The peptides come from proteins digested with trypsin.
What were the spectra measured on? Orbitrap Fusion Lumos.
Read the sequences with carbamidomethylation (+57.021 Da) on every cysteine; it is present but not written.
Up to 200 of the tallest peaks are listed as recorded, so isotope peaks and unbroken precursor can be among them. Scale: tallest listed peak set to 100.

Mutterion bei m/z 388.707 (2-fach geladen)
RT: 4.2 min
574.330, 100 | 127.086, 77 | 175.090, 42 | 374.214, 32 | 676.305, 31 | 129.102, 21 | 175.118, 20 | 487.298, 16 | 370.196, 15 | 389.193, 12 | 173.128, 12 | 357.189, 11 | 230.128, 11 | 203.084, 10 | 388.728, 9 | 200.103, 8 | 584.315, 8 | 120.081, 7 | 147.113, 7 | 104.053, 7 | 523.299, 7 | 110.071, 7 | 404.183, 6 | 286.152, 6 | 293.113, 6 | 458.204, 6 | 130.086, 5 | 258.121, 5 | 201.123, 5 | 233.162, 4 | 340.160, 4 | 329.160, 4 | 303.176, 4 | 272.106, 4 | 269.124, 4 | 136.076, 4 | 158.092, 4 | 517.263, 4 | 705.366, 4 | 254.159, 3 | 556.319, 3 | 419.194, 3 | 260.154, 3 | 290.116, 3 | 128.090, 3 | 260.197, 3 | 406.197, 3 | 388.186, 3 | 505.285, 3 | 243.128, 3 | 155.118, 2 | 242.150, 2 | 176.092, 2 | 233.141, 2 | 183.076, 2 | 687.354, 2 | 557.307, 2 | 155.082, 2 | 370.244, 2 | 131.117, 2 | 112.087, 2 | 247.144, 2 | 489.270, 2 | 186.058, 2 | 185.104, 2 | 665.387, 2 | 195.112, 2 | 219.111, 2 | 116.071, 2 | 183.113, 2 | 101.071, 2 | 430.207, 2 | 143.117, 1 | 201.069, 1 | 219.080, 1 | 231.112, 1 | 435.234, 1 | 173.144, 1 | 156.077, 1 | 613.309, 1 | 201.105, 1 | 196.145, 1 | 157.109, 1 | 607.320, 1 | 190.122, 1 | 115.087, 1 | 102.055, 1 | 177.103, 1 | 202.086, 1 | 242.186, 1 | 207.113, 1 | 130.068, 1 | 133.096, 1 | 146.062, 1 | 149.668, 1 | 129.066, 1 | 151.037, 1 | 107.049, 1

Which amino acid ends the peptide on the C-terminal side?
R, arginine.

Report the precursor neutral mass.
The value is 775.399 Da, the product of (m/z − 1.00728) and 2.

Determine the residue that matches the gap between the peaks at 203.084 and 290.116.
Observed 87.032, residue mass 87.032, matched to serine (S).

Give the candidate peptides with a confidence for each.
{"AMSIAQR": 0.99}

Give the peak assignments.
ion	m/z
immonium Q	101.071
immonium M	104.053
immonium R-NH3	112.087
y1-H2O	157.109
y1-NH3	158.092
internal-SI-CO	173.128
a2	175.090
y1	175.118
a2 iso1	176.092
internal-SI-H2O	183.113
internal-AQ	200.103
internal-MS-H2O	201.069
internal-AQ iso1	201.105
internal-SI	201.123
b2	203.084
internal-MS	219.080
b3-H2O	272.106
y2-NH3	286.152
b3	290.116
y2	303.176
y3-NH3	357.189
y3	374.214
y4	487.298
y5-H2O	556.319
y5-NH3	557.307
y5	574.330
y6-H2O	687.354
y6	705.366

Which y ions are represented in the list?
y1, y2, y3, y4, y5 and y6.

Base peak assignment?
The peak at m/z 574.330 comes from y5, that is, the last 5 residues (SIAQR), charge 1+.